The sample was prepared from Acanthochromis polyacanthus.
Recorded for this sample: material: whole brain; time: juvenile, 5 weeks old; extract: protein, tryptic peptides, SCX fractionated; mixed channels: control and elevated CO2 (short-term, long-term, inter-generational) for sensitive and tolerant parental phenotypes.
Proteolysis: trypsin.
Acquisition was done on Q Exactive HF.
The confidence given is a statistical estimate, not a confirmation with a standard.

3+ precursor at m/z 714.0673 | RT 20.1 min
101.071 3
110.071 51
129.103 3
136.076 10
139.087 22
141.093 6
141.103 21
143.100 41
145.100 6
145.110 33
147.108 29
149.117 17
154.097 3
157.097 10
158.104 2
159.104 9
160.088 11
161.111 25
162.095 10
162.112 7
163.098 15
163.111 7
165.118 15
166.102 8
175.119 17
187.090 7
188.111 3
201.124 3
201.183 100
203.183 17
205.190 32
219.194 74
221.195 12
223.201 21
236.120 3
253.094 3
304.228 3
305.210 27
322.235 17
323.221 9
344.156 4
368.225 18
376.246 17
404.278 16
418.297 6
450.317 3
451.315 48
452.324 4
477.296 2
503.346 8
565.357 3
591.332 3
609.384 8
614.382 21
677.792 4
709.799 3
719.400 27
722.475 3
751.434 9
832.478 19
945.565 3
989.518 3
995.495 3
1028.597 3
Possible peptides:
- [iTRAQ8plex]-ATGGQIITVEDHYK[iTRAQ8plex] 99%
Modified residues: an iTRAQ 8-plex tag on the N-terminus and an iTRAQ 8-plex tag on K14; Monoisotopic mass: 2139.1785 Da; Intensity explained: 26%; Protein match: Transketolase (A0A3Q1FBG6); Residues: 555-568; Taxon: Acanthochromis polyacanthus; Order not shown by the fragments: T8-V9, E10-D11
Fragment assignments: 101.071 Imm-Q | 110.071 Imm-H | 136.076 Imm-Y | 305.210 whole tag | 344.156 internal-TGGQ | 376.246 b1 | 451.315 y1 | 477.296 b2 | 591.332 b4 | 614.382 y2 | 719.400 b5 | 751.434 y3 | 832.478 b6 | 945.565 b7 | 995.495 y5 | 1028.597 b8-H2O